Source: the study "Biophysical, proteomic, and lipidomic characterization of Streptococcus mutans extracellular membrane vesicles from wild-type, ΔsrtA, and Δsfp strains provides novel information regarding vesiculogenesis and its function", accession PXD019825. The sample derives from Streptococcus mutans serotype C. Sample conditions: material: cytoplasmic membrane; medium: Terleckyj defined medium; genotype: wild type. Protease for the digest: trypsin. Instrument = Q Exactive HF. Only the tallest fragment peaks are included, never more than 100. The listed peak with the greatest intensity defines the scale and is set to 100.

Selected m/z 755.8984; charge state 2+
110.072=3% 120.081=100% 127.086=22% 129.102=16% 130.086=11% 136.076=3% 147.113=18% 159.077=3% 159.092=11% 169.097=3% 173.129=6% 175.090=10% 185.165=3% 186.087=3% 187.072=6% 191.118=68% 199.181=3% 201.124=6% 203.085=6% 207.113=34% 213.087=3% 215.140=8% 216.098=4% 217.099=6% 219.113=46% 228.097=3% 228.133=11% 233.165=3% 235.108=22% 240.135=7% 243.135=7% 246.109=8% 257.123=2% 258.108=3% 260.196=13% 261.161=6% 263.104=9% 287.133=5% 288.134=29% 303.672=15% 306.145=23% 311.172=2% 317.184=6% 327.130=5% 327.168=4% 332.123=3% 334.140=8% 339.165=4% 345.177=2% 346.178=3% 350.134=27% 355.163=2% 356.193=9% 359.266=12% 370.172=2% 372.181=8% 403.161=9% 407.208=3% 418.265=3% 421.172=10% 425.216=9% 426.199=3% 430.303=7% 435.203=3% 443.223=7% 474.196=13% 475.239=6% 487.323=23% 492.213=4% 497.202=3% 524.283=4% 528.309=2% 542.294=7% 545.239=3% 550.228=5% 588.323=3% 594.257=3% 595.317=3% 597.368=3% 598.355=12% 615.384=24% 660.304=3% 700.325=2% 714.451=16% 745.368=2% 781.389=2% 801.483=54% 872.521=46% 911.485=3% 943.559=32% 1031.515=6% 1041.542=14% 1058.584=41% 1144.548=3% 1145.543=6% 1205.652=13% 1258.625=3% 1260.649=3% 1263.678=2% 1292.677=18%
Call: AFSFDAASVQGAVIK
Match probability: 99%
PTMs: none | Elemental formula: C69H107N17O21 | Monoisotopic mass: 1509.7827 Da | Share of listed intensity explained: 71% | Cleavages seen: 13 of 14 | Protein: Cell division protein FtsZ (ftsZ, A0AAX1K0U4) | Position in protein: 2-16
Ions assigned: {"imm F": 120.081, "a2": 191.118, "y8": 801.483, "y9": 872.521, "b2": 219.113, "y11": 1058.584, "FS-CO internal": 207.113, "y10": 943.559, "b3-H2O": 288.134, "SFD internal": 350.134, "y6": 615.384, "y5": 487.323, "b3": 306.145, "FS internal": 235.108, "y1": 147.113, "y13": 1292.677, "y7": 714.451, "y1-H2O": 129.102, "y12": 1205.652, "y2": 260.196, "y3": 359.266, "y6-NH3": 598.355, "y1-NH3": 130.086, "VQ internal": 228.133, "SFDA internal": 421.172, "FD internal": 263.104, "VQGA internal": 356.193, "FDA internal": 334.140, "y4": 430.303, "FS-H2O internal": 217.099, "DA internal": 187.072, "b5-H2O": 550.228, "b4-H2O": 435.203, "FSFD internal": 497.202, "SFD-H2O internal": 332.123, "QG internal": 186.087, "AS internal": 159.077, "DAA internal": 258.108, "QGA internal": 257.123}